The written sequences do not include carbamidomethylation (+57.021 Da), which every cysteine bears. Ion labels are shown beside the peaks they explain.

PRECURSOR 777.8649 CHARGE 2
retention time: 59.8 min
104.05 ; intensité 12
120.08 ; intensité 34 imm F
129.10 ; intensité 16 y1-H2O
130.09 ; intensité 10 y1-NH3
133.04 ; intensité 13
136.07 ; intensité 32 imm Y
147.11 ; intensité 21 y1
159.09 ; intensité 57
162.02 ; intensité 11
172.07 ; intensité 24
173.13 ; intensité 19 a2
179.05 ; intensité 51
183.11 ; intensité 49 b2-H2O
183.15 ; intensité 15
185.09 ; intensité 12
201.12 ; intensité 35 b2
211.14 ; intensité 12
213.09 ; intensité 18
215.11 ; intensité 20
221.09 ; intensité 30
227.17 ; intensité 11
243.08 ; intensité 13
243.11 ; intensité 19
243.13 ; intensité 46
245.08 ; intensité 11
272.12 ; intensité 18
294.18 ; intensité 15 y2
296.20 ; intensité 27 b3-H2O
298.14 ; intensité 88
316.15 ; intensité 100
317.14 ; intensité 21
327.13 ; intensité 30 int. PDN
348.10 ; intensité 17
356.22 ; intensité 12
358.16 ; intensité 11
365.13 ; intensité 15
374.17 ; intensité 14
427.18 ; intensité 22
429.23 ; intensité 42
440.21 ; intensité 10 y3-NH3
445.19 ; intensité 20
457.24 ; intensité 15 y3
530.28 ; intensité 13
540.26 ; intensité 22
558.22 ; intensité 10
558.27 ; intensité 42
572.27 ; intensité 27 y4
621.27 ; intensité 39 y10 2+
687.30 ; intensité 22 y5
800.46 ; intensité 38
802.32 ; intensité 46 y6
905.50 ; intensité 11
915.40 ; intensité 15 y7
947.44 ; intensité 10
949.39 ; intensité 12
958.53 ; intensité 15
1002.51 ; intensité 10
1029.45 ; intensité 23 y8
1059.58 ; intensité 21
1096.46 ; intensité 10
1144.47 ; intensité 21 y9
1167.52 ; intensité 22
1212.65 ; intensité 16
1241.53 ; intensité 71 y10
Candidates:
1. VTLPDNLN(+0.98)DDYFK (0.99)
Modifications: deamidation on N8
Share of listed intensity explained: 37%
Bond coverage: 11 of 12
Source protein: Large ribosomal subunit protein eL6 (LOC116291922, A0A6P8HF32)
Protein positions: 159-171
Neutral mass: 1553.715 Da

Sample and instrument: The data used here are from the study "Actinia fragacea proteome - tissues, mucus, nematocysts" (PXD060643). Species of origin: Actinia fragacea. Recorded for this sample: extract: SDT buffer protein extract, trypsin digest. Enzyme: trypsin. Instrument: Q Exactive HF, HCD.